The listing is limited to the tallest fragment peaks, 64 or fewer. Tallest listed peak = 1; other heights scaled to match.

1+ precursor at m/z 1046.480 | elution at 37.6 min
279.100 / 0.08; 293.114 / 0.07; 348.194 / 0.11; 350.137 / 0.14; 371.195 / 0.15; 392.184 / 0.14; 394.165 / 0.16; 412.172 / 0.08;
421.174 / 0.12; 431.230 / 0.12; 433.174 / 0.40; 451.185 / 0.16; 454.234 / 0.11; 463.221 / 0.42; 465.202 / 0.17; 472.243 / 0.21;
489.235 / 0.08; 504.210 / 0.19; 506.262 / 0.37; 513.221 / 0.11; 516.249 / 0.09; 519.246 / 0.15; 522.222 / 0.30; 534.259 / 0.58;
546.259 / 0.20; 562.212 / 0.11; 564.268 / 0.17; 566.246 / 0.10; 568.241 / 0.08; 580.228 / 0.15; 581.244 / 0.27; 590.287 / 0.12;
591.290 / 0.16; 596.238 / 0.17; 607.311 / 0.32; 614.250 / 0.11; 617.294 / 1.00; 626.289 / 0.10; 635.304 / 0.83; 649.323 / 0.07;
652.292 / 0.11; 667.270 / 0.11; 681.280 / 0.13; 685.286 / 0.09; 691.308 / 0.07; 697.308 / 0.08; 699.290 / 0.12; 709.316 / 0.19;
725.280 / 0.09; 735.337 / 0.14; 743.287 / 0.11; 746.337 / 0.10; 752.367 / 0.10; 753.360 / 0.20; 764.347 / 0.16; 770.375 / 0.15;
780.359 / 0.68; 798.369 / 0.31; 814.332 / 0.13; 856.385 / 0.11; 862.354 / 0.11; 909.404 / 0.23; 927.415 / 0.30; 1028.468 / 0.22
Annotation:
y3: 412.172
y4: 513.221
y6: 699.290
y7: 862.354
b3: 348.194
b4: 463.221
b5: 534.259
b6: 635.304
b7: 798.369
b8: 927.415
y3-H2O: 394.165
y5-H2O: 566.246
y6-H2O: 681.280
b5-H2O: 516.249
b6-H2O: 617.294
b7-H2O: 780.359
b8-H2O: 909.404
a5: 506.262
a6: 607.311
a7: 770.375
precursor-H2O: 1028.468
YD internal: 279.100
YE internal: 293.114
YDA internal: 350.137
LYD internal: 392.184
YDAT internal: 451.185
ATYE internal: 465.202
Rank 1: ALYDATYET 0.99
Modified residues: none | Elemental formula: C47H67N9O18 | Monoisotopic mass: 1045.4604 Da | Explained intensity: 57% | Bond coverage: 7 of 8 | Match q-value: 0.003 | Measured neutral mass: 1045.473 Da

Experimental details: The sample under study is from Homo sapiens. Islets lysed by bead beating in IGEPAL buffer; HLA-I complexes immunoprecipitated with W6/32 beads, peptides acid-eluted, 5 kDa filtered, C18 cleaned; nanoElute Aurora C18 60 min gradient on timsTOF SCP, DDA-PASEF. The peptides were measured without protease digestion. The mass spectrometer was timsTOF SCP.